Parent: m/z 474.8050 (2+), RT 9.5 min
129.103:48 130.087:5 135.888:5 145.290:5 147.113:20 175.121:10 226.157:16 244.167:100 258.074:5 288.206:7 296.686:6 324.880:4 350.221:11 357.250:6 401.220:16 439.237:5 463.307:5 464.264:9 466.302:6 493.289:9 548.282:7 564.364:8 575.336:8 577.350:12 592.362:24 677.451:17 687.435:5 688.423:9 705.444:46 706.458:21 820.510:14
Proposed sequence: KNLHVIPK (very strong, 99%)
Modifications: none; Theoretical neutral mass: 947.5916 Da; Precursor mass error: +4.0 ppm; Explained intensity: 82%; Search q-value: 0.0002; Source protein: Glycosyltransferase family 1 protein (C3Y92_18715, A0A4P6HPE0); Position in protein: 217-224; Order taken from the database: L3-H4
Peak annotations:
129.103 y1-H2O
130.087 y1-NH3
147.113 y1
226.157 y2-H2O
244.167 y2
296.686 b5++
350.221 internal-LHV
357.250 y3
463.307 internal-LHVI
464.264 internal-NLHV
493.289 b4
564.364 a5
575.336 b5-NH3
592.362 b5
677.451 a6
687.435 b6-H2O
688.423 b6-NH3
705.444 b6
706.458 y6
820.510 y7

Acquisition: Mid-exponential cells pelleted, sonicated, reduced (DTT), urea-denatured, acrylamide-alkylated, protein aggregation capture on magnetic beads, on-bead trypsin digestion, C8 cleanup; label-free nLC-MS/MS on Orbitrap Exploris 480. Sample conditions: material: cells; genotype: wild type; treatment: electron donor: methanol; dose: 20 mM; medium: sulfate basal medium with cobalt and vitamin B12; time: mid-exponential phase. For digestion, trypsin was used. The spectra come from Orbitrap Exploris 480, and fragmentation was by HCD.